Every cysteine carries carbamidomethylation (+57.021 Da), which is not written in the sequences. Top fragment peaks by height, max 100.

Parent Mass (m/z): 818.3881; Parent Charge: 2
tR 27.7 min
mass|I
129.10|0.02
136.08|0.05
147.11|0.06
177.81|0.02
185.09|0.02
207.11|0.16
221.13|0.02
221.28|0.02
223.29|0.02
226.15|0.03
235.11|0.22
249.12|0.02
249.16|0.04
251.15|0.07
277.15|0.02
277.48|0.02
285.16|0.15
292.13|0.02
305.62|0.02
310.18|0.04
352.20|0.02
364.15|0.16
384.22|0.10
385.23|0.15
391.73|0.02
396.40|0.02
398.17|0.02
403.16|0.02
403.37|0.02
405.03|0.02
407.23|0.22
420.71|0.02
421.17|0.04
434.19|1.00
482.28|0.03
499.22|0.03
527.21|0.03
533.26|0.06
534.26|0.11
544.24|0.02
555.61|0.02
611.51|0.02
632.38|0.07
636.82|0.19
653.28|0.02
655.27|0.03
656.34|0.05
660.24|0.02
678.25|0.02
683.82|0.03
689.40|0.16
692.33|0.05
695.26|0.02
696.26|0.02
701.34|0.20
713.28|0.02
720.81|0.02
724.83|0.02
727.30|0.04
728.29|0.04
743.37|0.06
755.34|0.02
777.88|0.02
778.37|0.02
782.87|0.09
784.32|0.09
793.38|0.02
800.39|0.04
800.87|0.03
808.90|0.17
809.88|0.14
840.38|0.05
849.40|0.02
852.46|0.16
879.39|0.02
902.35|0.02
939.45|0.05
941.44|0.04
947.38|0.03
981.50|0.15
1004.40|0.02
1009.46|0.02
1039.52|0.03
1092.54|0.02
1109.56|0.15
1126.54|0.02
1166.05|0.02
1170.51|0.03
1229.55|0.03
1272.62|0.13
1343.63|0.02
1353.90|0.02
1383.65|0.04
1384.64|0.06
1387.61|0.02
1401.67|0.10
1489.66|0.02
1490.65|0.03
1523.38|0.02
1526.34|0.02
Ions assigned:
  129.10 y(1)-H2O+
  136.08 Imm-Y
  147.11 y(1)+
  207.11 a(2)+
  226.15 int(PK)
  235.11 b(2)+
  292.13 int(YQ)
  310.18 y(2)+
  364.15 b(3)+
  403.16 int(EYQ-H2O)
  407.23 y(3)+
  421.17 int(EYQ)
  499.22 a(4)+
  527.21 b(4)+
  632.38 y(5)+
  636.82 y(10)++
  655.27 b(5)+
  689.40 y(6)+
  692.33 y(11)-H2O++
  701.34 y(11)++
  782.87 y(12)++
  784.32 b(6)+
  852.46 y(7)+
  947.38 b(7)+
  981.50 y(8)+
  1004.40 b(8)+
  1092.54 y(9)-NH3+
  1109.56 y(9)+
  1229.55 b(10)+
  1272.62 y(10)+
  1383.65 y(11)-H2O+
  1384.64 y(11)-NH3+
  1401.67 y(11)+
  1489.66 b(12)+
  1490.65 b(12)+ 13C
Peptide: AYEYQEYGPKPYK
Match probability: 99%
PTMs: none; Calculated mass: 1634.7617 Da; Precursor mass error: -0.0 ppm; Explained intensity: 47%; Backbone bonds with an ion: 11 of 12

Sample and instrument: Recorded for this sample: run type: standard. Dissociation method: HCD. Material: synthetic peptides.